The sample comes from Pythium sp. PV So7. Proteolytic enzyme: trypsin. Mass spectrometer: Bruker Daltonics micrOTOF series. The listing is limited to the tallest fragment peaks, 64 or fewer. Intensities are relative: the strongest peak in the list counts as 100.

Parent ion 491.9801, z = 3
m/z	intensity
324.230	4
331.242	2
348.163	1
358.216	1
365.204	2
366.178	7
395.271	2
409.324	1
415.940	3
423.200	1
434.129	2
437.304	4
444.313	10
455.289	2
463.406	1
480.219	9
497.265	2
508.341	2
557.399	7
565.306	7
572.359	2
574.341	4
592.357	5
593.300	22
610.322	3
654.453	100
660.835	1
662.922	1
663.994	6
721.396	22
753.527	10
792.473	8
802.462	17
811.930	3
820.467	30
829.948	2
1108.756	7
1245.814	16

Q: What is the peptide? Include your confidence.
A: DIHGGIKVPILIAK - 99%

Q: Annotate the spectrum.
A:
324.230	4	int(PIL)
331.242	2	none
348.163	1	b3-H2O
358.216	1	none
365.204	2	none
366.178	7	b3
395.271	2	none
409.324	1	none
415.940	3	y12+++
423.200	1	b4
434.129	2	none
437.304	4	none
444.313	10	y4
455.289	2	none
463.406	1	none
480.219	9	b5
497.265	2	none
508.341	2	none
557.399	7	y5
565.306	7	a6
572.359	2	b11++
574.341	4	none
592.357	5	none
593.300	22	b6
610.322	3	none
654.453	100	y6
660.835	1	none
662.922	1	none
663.994	6	none
721.396	22	b7
753.527	10	y7
792.473	8	a8
802.462	17	b8-H2O
811.930	3	none
820.467	30	b8
829.948	2	none
1108.756	7	y11
1245.814	16	y12